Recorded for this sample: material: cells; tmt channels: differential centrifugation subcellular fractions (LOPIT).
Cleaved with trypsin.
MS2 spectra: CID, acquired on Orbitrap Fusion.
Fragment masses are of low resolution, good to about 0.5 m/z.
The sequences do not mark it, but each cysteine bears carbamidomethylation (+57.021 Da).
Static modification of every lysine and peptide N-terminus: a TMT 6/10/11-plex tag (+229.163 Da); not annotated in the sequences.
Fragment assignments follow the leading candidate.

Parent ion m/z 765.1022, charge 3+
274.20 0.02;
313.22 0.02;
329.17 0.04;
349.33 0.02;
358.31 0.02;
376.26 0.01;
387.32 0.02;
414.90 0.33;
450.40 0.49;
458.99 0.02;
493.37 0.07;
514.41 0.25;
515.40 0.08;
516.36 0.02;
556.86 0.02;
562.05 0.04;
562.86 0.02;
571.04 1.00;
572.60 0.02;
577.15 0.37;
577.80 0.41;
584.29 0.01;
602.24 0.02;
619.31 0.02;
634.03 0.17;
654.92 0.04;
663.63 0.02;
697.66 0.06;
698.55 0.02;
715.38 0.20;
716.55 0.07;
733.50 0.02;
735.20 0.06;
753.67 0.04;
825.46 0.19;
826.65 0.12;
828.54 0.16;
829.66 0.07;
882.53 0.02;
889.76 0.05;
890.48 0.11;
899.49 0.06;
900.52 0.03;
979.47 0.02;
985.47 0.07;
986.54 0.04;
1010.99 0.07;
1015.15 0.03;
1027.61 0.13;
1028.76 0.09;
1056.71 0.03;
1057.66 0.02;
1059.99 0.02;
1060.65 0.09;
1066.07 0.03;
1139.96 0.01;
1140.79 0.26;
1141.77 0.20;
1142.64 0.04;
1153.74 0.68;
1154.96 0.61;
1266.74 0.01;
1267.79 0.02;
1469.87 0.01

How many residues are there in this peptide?
19 amino acid residues.

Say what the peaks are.
y_3 387.32; y_7 825.46; y_8 985.47; y_8²⁺ 493.37; y_9 1056.71; y_10 1153.74; y_10²⁺ 577.80; y_11 1266.74; y_11²⁺ 634.03; b_4 602.24; b_5 715.38; b_6 828.54; b_6²⁺ 414.90; b_7 899.49; b_7²⁺ 450.40; b_8 1027.61; b_8²⁺ 514.41; b_9 1140.79; b_9²⁺ 571.04; b_11²⁺ 654.92; b_12²⁺ 735.20; b_9-H2O²⁺ 562.05; y_16²⁺ or b_15²⁺ 890.48; b_5+i 716.55; y_7+i 826.65; b_6+i 829.66; b_7+i 900.52; y_8+i 986.54; b_8+i 1028.76; y_9+i 1057.66; b_9+i 1141.77

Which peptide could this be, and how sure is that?
1. AVDSLLAQLPACPNVQLVR (prob. 0.99)